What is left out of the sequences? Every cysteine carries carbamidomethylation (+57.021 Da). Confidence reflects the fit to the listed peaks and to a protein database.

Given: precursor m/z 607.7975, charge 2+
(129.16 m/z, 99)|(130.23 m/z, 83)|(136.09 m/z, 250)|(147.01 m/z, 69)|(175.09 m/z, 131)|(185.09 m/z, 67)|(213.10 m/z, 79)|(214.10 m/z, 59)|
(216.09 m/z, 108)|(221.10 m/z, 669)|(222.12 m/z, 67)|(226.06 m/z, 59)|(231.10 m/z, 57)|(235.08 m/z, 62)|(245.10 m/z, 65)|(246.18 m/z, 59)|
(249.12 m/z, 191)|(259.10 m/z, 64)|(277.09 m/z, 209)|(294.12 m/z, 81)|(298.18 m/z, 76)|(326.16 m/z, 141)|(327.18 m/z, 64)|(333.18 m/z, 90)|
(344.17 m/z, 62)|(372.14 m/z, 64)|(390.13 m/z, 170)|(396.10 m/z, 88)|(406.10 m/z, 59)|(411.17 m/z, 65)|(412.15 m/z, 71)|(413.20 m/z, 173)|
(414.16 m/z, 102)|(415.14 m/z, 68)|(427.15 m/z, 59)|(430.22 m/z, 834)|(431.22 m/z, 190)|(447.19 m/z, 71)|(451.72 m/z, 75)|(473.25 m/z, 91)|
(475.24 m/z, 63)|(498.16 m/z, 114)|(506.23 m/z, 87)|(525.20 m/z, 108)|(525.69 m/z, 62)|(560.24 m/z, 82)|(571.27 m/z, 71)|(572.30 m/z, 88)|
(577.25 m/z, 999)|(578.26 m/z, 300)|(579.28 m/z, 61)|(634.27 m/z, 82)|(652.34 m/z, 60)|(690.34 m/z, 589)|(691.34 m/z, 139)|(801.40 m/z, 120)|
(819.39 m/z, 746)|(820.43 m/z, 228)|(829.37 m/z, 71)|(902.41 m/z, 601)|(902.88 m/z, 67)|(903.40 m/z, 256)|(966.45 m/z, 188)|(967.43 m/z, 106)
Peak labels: 175.09 [y1], 221.10 [a2], 231.10 [b2-H2O], 245.10 [y2-NH3], 249.12 [b2], 333.18 [y3], 396.10 [b3], 412.15 [y4-H2O], 413.20 [y4-NH3], 430.22 [y4], 431.22 [y4 iso1], 525.20 [b4], 560.24 [y5-NH3], 577.25 [y5], 578.26 [y5 iso1], 690.34 [y6], 691.34 [y6 iso1], 801.40 [y7-H2O], 819.39 [y7], 820.43 [y7 iso1], 966.45 [y8], 967.43 [y8 iso1]
Peptide: TFM(ox)ELFPASR
Confidence: 99%
PTMs: oxidation on M3 | Monoisotopic mass: 1213.5801 Da | Mass error: +0.2 ppm | Intensity explained: 59% | Bond coverage: 7 of 9 | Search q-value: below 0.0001 | Source protein: Rho termination factor-like (Tery_0018, Q11AD2) | Taxon: Trichodesmium erythraeum | Order taken from the database: T1-F2, A8-S9

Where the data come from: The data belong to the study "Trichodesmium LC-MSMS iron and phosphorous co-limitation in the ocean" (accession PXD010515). The biological source of the sample is Trichodesmium erythraeum IMS101. Conditions of this sample: strain: IMS101. enzyme=trypsin. The data come from Orbitrap Fusion. Fragment masses are of low resolution, good to about 0.5 m/z.